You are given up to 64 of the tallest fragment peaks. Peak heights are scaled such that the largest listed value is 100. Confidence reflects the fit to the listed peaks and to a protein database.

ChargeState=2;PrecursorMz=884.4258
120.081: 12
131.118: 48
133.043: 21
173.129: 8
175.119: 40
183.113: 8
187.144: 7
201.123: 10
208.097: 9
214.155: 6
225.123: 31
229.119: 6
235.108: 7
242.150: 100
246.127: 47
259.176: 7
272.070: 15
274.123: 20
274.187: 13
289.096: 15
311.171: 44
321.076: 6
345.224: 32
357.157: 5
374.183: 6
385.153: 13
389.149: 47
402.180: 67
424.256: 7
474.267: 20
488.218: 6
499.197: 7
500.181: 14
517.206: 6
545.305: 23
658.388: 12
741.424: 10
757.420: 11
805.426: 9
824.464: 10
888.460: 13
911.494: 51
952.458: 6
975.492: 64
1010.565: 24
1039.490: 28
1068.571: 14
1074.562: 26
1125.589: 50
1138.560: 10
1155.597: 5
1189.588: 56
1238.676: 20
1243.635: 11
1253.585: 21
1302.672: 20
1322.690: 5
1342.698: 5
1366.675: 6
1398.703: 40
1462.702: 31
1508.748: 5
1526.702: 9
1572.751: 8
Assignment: IQC[Carbamidomethyl]IDVSM[Oxidation]M[Oxidation]LAEAVR
ID confidence: 0.99
Mods: carbamidomethylation on C3, oxidation on M8 and oxidation on M9 | Formula: C72H126N20O25S3 | Monoisotopic mass: 1766.8365 Da | Precursor mass error: +0.3 ppm | Backbone bonds with an ion: 13 of 14 | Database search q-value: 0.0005 | Measured neutral mass: 1766.837 Da | Stretches of unproven order: I1-Q2
Peaks accounted for: b2 (242.150), b3 (402.180), y9-CH4SO (975.492), y11-CH4SO (1189.588), int(C[Carbamidomethyl]ID) (389.149), y1 (175.119), y3 (345.224), y13-CH4SO (1462.702), b2-NH3 (225.123), y9 (1039.490), y10-CH4SO (1074.562), y5 (545.305), y11 (1253.585), immonium C(cam) (133.043), y12-CH4SO (1302.672), y4 (474.267), y2 (274.187), b3-NH3 (385.153), y8-CH4SO (888.460), y6 (658.388), y10 (1138.560), y7-CH4SO (741.424), y7 (805.426), y13 (1526.702), a3 (374.183), a2 (214.155), int(QC[Carbamidomethyl]ID) (517.206), y8 (952.458), int(C[Carbamidomethyl]IDV) (488.218), y12 (1366.675)

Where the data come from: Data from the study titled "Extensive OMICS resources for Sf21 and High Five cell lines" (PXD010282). The study's record names Spodoptera frugiperda and Trichoplusia ni. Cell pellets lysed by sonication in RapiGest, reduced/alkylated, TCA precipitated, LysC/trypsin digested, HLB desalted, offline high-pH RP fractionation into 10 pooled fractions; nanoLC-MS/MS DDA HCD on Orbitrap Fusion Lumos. Sample details: strain: Sf21; material: cells; extract: tryptic peptides, high pH reversed-phase prefractionated; method: MaxQuant Andromeda peak list, HCD FTMS. Proteins were subjected to digestion with trypsin. Note that fragments of known charge are reported as if singly charged.